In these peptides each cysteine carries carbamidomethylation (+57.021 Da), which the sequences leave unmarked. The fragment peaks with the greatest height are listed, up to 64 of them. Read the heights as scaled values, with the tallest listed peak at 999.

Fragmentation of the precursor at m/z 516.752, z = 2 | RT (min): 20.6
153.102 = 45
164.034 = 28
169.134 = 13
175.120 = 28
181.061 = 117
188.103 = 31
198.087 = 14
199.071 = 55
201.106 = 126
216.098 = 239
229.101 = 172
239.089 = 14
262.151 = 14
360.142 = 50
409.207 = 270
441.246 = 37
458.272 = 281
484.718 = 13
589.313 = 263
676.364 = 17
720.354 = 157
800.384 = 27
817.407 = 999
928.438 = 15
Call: SQPMMPVSR
Conf.: 99%
Alternative assignments: n/a
Intensity explained: 92% | Taxon: Homo sapiens | Measured neutral mass: 1031.489 Da | Order not fixed by the main ion series: S1-Q2, P6-V7
Assignments: 817.407 (y7) | 458.272 (y4) | 409.207 (y7^2) | 589.313 (y5) | 216.098 (b2) | 229.101 (PM internal) | 720.354 (y6) | 201.106 (PM-28 internal) | 199.071 (b2-17) | 360.142 (PMM internal) | 441.246 (y4-17) | 188.103 (a2) | 175.120 (y1) | 800.384 (y7-17) | 928.438 (y8-17) | 198.087 (b2-18) | 262.151 (y2)

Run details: This sample is of Homo sapiens origin. Proteins were subjected to digestion with trypsin. Fragmentation was carried out by HCD.